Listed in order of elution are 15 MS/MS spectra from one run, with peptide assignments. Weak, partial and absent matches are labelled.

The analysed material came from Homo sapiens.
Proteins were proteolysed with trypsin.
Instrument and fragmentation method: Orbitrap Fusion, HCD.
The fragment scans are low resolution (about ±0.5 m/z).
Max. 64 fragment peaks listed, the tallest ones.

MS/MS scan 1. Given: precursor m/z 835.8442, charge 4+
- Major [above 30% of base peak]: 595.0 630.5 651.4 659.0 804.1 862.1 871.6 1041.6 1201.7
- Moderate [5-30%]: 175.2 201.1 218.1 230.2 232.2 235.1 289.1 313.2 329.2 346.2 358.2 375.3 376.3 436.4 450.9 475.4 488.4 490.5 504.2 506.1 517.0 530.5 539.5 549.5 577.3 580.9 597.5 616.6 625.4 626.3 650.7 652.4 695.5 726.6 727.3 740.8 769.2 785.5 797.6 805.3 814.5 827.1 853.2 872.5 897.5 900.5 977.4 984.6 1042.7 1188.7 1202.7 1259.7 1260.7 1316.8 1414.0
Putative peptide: (+229.16)-GGSGHC(+57.02)DC(+57.02)QAGYGGEAC(+57.02)GQC(+57.02)GLGYFEAER picked at isotope +1
ID confidence: 99%
Explained intensity: 60%
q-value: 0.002
Marked peaks: y1 = 175.2, y3 = 375.3, y4 = 504.2, y5 = 651.4, y6 = 814.5, y7 = 871.6, y7++ = 436.4, y8 = 984.6, y9 = 1041.6, y10 = 1201.7, b4 = 488.4, b5 = 625.4, b6 = 785.5, b7 = 900.5, b7++ = 450.9, b9 = 1188.7, b9++ = 595.0, b10 = 1259.7, b10++ = 630.5, b11 = 1316.8, b11++ = 659.0, b13++ = 769.2, b14++ = 797.6, b15++ = 862.1, b16++ = 897.5, b17++ = 977.4, a5 = 597.5, b5 13C = 626.3, y5 13C = 652.4, y9 13C = 1042.7, y10 13C = 1202.7, b10 13C = 1260.7

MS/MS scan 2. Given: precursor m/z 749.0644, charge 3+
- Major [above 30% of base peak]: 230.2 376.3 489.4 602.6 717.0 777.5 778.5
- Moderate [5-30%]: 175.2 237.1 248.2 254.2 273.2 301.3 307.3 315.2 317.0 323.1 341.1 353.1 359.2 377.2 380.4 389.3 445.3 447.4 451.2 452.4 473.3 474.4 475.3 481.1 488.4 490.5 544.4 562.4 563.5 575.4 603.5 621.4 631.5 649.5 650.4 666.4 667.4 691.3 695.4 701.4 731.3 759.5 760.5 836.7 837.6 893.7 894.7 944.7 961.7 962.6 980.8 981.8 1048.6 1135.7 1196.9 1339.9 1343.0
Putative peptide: (+229.16)-ASSSSQPSSSESGSFLLK(+229.16) picked at isotope +1
ID confidence: 99%
Explained intensity: 66%
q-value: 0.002
Marked peaks: y1 = 376.3, y2 = 489.4, y3 = 602.6, y5 = 836.7, y6 = 893.7, y7 = 980.8, y9 = 1196.9, b1 = 301.3, b3 = 475.3, b4 = 562.4, b5 = 649.5, b6 = 777.5, b6++ = 389.3, b8 = 961.7, b9 = 1048.6, b10 = 1135.7, b4-H2O = 544.4, b5-H2O = 631.5, b6-H2O = 759.5, b8-NH3 = 944.7, a5 = 621.4, y1 13C = 377.2, y2 13C = 490.5, y3 13C = 603.5, b5 13C = 650.4, b6 13C = 778.5, y5 13C = 837.6, y6 13C = 894.7, b8 13C = 962.6, y7 13C = 981.8

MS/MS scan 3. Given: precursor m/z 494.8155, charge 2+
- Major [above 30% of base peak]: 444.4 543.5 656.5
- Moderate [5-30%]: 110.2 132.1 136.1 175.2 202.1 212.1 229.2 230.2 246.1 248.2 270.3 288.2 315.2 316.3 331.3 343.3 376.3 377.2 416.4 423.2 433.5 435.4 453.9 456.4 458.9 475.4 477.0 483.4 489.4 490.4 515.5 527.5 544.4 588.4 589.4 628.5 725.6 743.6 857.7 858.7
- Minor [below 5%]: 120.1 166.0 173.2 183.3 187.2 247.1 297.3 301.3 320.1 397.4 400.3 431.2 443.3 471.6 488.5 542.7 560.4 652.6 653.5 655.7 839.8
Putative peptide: (+229.16)-TLVLSNL
ID confidence: 99%
Explained intensity: 48%
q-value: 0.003
Marked peaks: y1 = 132.1, y2 = 246.1, b1 = 331.3, b2 = 444.4, b3 = 543.5, b4 = 656.5, b5 = 743.6, b6 = 857.7, y2-NH3 = 229.2, y3-H2O = 315.2, y5-H2O = 527.5, b5-H2O = 725.6, a2 = 416.4, a3 = 515.5, a4 = 628.5, b3 13C = 544.4

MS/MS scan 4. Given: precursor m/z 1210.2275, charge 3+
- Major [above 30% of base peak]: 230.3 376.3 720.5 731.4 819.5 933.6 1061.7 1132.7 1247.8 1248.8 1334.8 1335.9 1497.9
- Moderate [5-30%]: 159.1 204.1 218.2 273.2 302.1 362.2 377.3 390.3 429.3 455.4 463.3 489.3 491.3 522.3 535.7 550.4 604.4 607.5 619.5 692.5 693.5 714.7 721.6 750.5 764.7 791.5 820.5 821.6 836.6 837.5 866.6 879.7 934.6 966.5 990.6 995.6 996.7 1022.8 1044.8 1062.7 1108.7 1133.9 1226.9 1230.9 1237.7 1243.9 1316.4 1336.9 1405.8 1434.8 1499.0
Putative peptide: (+229.16)-C(+57.02)C(+57.02)GLVNGAADWGNNFQHYPELC(+57.02)AC(+57.02)LDK(+229.16) picked at isotope +1
ID confidence: 98%
Explained intensity: 60%
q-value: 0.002
Marked peaks: y1 = 376.3, y4 = 764.7, y6 = 995.6, y7 = 1108.7, y8 = 1237.7, y8++ = 619.5, y9 = 1334.8, y10 = 1497.9, b1 = 390.3, b2 = 550.4, b3 = 607.5, b4 = 720.5, b5 = 819.5, b7 = 990.6, b8 = 1061.7, b9 = 1132.7, b10 = 1247.8, a4 = 692.5, b6 or b15++ = 933.6, y1 13C = 377.3, b4 13C = 721.6, b5 13C = 820.5, y6 13C = 996.7, b8 13C = 1062.7, b9 13C = 1133.9, y9 13C = 1335.9, y10 13C = 1499.0

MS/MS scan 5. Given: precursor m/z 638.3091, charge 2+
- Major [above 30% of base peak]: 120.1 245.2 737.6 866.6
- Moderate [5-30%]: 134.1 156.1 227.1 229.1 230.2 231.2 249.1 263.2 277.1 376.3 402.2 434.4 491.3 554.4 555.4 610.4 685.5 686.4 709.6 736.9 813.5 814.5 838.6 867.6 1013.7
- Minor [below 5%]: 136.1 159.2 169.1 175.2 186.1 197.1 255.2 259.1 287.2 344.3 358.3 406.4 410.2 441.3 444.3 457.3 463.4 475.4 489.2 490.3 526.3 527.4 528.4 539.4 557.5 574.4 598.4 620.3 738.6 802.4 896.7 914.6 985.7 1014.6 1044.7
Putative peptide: (+229.16)-GFGFVEFED
ID confidence: 99%
Explained intensity: 62%
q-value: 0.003
Marked peaks: y1 = 134.1, y2 = 263.2, y3 = 410.2, y4 = 539.4, b1 = 287.2, b2 = 434.4, b3 = 491.3, b5 = 737.6, b6 = 866.6, b7 = 1013.7, y2-H2O = 245.2, a2 = 406.4, a3 = 463.4, a4 = 610.4, a5 = 709.6, a6 = 838.6, a7 = 985.7, F immonium = 120.1, b5 13C = 738.6, b6 13C = 867.6, b7 13C = 1014.6

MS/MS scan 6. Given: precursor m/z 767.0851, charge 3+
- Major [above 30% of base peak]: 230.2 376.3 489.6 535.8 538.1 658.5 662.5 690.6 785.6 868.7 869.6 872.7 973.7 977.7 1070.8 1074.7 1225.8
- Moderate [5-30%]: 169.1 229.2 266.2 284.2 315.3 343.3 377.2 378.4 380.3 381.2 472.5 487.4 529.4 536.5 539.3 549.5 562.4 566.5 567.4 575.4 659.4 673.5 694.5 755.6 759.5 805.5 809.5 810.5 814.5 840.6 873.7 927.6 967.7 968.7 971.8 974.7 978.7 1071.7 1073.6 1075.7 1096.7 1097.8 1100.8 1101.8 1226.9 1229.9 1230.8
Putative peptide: (+229.16)-LWEPLVEEPPADQW(+3.99)K(+229.16)
ID confidence: 45%
Not ruled out: (+229.16)-LW(+3.99)EPLVEEPPADQWK(+229.16), 5%; something unlisted, 50%
Positional isomers that this scan does not fully resolve.
Marked peaks (first sequence): y1 = 376.3, y2 = 566.5, y3 = 694.5, y4 = 809.5, y6 = 977.7, y6++ = 489.6, y7 = 1074.7, y7++ = 538.1, b1 = 343.3, b2 = 529.4, b3 = 658.5, b4 = 755.6, b5 = 868.7, b6 = 967.7, b7 = 1096.7, b8 = 1225.8, a1 = 315.3, a5 = 840.6, y1 13C = 377.2, b3 13C = 659.4, b6 13C = 968.7, y6 13C = 978.7, y7 13C = 1075.7, b8 13C = 1226.9

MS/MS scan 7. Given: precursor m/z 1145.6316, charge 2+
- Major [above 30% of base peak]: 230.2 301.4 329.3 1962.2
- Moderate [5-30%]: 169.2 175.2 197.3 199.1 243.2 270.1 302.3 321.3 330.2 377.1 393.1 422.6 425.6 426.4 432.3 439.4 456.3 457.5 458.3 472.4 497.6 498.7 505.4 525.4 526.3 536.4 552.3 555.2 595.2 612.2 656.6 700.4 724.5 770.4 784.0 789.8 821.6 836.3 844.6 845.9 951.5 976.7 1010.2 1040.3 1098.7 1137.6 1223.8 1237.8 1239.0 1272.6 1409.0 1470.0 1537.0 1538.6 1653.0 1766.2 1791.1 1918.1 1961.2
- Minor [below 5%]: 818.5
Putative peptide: (+229.16)-VPVLDEGLTSVETYTPAIR picked at isotope +1
ID confidence: 80%
Not ruled out: something unlisted, 20%
Marked peaks: y1 = 175.2, y4 = 456.3, y7 = 821.6, y11 = 1237.8, y14 = 1537.0, y18 = 1961.2, b1 = 329.3, b2 = 426.4, b3 = 525.4, y2-H2O = 270.1, y4-NH3 = 439.4, a1 = 301.4, a3 = 497.6, y11 13C = 1239.0

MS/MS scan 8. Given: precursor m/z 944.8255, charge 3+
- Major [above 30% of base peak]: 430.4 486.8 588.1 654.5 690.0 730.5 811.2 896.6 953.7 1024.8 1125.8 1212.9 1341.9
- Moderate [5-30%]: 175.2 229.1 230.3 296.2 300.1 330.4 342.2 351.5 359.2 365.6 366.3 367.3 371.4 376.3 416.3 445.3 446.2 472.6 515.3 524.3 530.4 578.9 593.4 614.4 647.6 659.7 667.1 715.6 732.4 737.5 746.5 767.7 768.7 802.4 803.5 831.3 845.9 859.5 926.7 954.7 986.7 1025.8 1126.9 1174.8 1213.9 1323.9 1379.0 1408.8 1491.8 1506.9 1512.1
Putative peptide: (+229.16)-TFS(+27.99)HELSDFGLESTAGEIPVVAIR
ID confidence: 65%
Not ruled out: (+229.16)-T(+27.99)FSHELSDFGLESTAGEIPVVAIR, 25%
Positional isomers that this scan does not fully resolve.
Marked peaks (first sequence): y1 = 175.2, y3 = 359.2, y6 = 654.5, y7 = 767.7, y8 = 896.6, y9 = 953.7, y10 = 1024.8, y11 = 1125.8, y12 = 1212.9, y13 = 1341.9, y15 = 1512.1, b3 = 593.4, b4 = 730.5, b5 = 859.5, b5++ = 430.4, b6++ = 486.8, b7++ = 530.4, b8 = 1174.8, b8++ = 588.1, b10++ = 690.0, b11 = 1491.8, b11++ = 746.5, b12++ = 811.2, y13-H2O = 1323.9, y7 13C = 768.7, y10 13C = 1025.8, y11 13C = 1126.9, y12 13C = 1213.9

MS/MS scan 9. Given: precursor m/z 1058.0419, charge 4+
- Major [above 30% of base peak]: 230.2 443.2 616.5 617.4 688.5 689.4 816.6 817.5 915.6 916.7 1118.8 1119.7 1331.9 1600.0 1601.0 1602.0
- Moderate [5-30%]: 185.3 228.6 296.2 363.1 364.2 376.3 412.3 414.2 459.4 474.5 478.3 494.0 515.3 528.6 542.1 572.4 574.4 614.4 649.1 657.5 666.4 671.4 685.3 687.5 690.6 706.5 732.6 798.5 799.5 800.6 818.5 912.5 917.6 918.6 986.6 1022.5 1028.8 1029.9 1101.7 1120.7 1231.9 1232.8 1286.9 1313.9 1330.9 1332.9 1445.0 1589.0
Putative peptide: (+229.16)-QESLETSNLVLSGIGSTQTNGPSVPSEEEIVQPLDSTR picked at isotope +1
ID confidence: 80%
Not ruled out: (+229.16)-QESLETSNLVLSGIGSTQTN(+0.98)GPSVPSEEEIVQPLDSTR, 5%; something unlisted, 15%
A deamidated peptide is hard to tell from a heavier isotope of the unmodified one.
Marked peaks (first sequence): y4 = 478.3, y6 = 688.5, y8 = 915.6, y9 = 1028.8, y11 = 1286.9, y14 = 1600.0, b4 = 687.5, b8 = 1118.8, b9 = 1231.9, b9++ = 616.5, b10 = 1330.9, b29++ = 1601.0, y6-NH3 = 671.4, b7-H2O = 986.6, b8-NH3 = 1101.7, b10-NH3 = 1313.9, a2 = 459.4, b3 or y5-NH3 = 574.4, b5-H2O or y7-H2O = 798.5, y7 or b5 = 816.6, y6 13C = 689.4, b8 13C = 1119.7

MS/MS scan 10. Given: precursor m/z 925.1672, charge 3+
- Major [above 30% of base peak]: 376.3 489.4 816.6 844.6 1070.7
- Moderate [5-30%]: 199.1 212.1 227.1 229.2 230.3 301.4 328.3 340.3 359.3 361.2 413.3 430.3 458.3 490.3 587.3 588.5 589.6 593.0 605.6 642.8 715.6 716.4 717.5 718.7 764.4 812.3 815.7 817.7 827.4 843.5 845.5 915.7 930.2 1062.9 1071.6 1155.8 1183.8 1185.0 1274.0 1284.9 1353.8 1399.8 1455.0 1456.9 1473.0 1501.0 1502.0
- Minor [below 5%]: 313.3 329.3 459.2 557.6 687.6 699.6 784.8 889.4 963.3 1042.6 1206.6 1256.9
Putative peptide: (+229.16)-VEEQEPELTS(+27.99)TPNFVVEVIK(+229.16)
ID confidence: 70%
Not ruled out: (+229.16)-VEEQEPELTST(+27.99)PNFVVEVIK(+229.16), 15%; something unlisted, 15%
Positional isomers that this scan does not fully resolve.
Marked peaks (first sequence): y1 = 376.3, y2 = 489.4, y3 = 588.5, y4 = 717.5, y5 = 816.6, y6 = 915.7, y7 = 1062.9, y9 = 1274.0, b2 = 458.3, b3 = 587.3, b4 = 715.6, b5 = 844.6, b7 = 1070.7, b8 = 1183.8, b9 = 1284.9, b10 = 1399.8, b11 = 1501.0, b14++ = 930.2, y4-H2O = 699.6, y11-NH3 = 1473.0, y13-H2O++ = 843.5, a1 = 301.4, a2 = 430.3, a4 = 687.6, a7 = 1042.6, a8 = 1155.8, y1-NH3 or y4++ = 359.3, b2 13C = 459.2, y2 13C = 490.3, y3 13C = 589.6, b4 13C = 716.4, y4 13C = 718.7, y5 13C = 817.7, b5 13C = 845.5, b7 13C = 1071.6, b8 13C = 1185.0, b11 13C = 1502.0

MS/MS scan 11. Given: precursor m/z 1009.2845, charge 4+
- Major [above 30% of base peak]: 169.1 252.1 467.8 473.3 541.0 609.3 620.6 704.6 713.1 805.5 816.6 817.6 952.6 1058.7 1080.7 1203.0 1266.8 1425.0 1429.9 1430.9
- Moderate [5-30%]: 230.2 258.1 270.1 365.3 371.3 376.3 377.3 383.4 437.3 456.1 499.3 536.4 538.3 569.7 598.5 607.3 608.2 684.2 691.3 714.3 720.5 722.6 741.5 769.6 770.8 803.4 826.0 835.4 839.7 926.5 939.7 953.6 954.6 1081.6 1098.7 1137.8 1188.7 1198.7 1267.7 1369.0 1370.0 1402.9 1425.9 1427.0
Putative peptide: (+229.16)-VM(+15.99)EVTFQGEYPATLVSQGAEIIPSGTEHPVFPK(+229.16) picked at isotope +1
ID confidence: 98%
Explained intensity: 49%
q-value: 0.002
Marked peaks: y1 = 376.3, y2 = 473.3, y3 = 620.6, y5 = 816.6, y11 = 1425.0, y11++ = 713.1, y12++ = 769.6, y13++ = 826.0, y16++ = 954.6, b4 = 704.6, b5 = 805.5, b6 = 952.6, b7 = 1080.7, b7++ = 541.0, b8 = 1137.8, b9 = 1266.8, b10 = 1429.9, y5 13C = 817.6, b6 13C = 953.6, b7 13C = 1081.6, b9 13C = 1267.7, b10 13C = 1430.9

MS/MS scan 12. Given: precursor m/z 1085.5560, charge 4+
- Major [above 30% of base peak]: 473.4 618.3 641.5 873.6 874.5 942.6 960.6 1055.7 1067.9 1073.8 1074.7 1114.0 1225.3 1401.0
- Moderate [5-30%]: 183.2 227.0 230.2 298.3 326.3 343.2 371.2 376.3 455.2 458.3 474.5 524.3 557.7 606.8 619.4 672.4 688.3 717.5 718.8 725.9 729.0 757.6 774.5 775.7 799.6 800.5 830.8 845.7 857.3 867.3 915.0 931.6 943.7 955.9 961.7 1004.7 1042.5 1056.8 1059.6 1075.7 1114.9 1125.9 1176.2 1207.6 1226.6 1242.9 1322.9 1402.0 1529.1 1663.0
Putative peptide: (+229.16)-IC(+57.02)DVGVSLPLDENM(+15.99)TVTDPEAC(+57.02)YIGTEPWK(+229.16)PK(+229.16) picked at isotope +1
ID confidence: 98%
Explained intensity: 61%
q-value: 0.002
Marked peaks: y1 = 376.3, y2 = 473.4, y3 = 830.8, y5 = 1114.0, y5++ = 557.7, y6 = 1242.9, y7++ = 672.4, y8 = 1401.0, y9++ = 757.6, y14++ = 1067.9, y17++ = 1225.3, b1 = 343.2, b3 = 618.3, b4 = 717.5, b5 = 774.5, b6 = 873.6, b7 = 960.6, b8 = 1073.8, b7-H2O = 942.6, b8-H2O = 1055.7, b22-H2O++ = 1322.9, y2 13C = 474.5, b3 13C = 619.4, b7-H2O 13C = 943.7, b7 13C = 961.7, b8-H2O 13C = 1056.8, b8 13C = 1074.7, y5 13C = 1114.9, y8 13C = 1402.0

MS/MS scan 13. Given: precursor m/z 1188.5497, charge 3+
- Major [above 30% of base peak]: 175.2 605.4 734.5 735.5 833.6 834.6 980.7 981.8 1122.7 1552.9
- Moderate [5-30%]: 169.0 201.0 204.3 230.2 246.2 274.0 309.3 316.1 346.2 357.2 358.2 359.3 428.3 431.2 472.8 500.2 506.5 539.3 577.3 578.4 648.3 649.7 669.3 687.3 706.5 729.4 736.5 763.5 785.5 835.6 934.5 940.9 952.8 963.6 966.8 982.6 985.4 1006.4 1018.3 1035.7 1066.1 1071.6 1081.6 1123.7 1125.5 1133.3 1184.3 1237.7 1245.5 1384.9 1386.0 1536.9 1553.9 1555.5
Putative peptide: (+229.16)-EFVEVFPMQDSGADGTAPAFDSTTANMNLDR picked at isotope +1
ID confidence: 90%
Explained intensity: 57%
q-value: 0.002
Marked peaks: y1 = 175.2, y5 = 648.3, y8 = 934.5, y9 = 1035.7, y10 = 1122.7, y11 = 1237.7, y12 = 1384.9, y14 = 1552.9, b1 = 359.3, b2 = 506.5, b3 = 605.4, b4 = 734.5, b6 = 980.7, b17++ = 1006.4, a3 = 577.3, a4 = 706.5, y7 or b5 = 833.6, b4 13C = 735.5, b6 13C = 981.8, y10 13C = 1123.7, y12 13C = 1386.0, y14 13C = 1553.9

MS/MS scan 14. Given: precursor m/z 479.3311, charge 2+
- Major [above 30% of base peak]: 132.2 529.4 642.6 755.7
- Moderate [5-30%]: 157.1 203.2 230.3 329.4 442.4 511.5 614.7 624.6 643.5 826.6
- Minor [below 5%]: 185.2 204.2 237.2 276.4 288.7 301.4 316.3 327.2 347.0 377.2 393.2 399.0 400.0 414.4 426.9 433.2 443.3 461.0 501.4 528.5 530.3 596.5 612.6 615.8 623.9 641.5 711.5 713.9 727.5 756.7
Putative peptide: (+229.16)-VLSLLAL
ID confidence: 30%
Not ruled out: (+229.16)-VLSILAI, 30%; (+229.16)-VLSLLAI, 30%
These differ only by I and L, which have the same mass.
Marked peaks (first sequence): y1 = 132.2, y2 = 203.2, y3 = 316.3, b1 = 329.4, b2 = 442.4, b3 = 529.4, b4 = 642.6, b5 = 755.7, b6 = 826.6, b3-H2O = 511.5, b4-H2O = 624.6, a1 = 301.4, a2 = 414.4, a3 = 501.4, b2 13C = 443.3, b3 13C = 530.3, b4 13C = 643.5, b5 13C = 756.7

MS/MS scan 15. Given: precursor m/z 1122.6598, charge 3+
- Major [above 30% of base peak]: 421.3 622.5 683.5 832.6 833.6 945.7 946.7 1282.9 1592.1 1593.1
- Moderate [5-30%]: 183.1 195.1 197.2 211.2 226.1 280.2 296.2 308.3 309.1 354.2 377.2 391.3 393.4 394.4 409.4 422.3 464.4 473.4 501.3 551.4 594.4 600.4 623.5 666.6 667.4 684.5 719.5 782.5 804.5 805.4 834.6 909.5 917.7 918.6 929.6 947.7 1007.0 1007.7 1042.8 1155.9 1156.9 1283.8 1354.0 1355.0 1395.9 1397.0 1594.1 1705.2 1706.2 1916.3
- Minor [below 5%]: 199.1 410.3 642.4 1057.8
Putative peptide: (+229.16)-FSSAPLIPLPTPPIIPVLPQQFVPPTNVR picked at isotope +1
ID confidence: 98%
Explained intensity: 70%
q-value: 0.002
Marked peaks: y6 = 683.5, y7 = 782.5, y8 = 929.6, y9 = 1057.8, y11 = 1282.9, y12 = 1395.9, y14 = 1592.1, y15 = 1705.2, y16++ = 909.5, y18++ = 1007.0, b1 = 377.2, b2 = 464.4, b3 = 551.4, b4 = 622.5, b5 = 719.5, b6 = 832.6, b7 = 945.7, b8 = 1042.8, b9 = 1155.9, b11 = 1354.0, y6-NH3 = 666.6, a4 = 594.4, a7 = 917.7, b4 13C = 623.5, y6-NH3 13C = 667.4, y6 13C = 684.5, b6 13C = 833.6, b7 13C = 946.7, y11 13C = 1283.8, b11 13C = 1355.0, y12 13C = 1397.0, y14 13C = 1593.1, y15 13C = 1706.2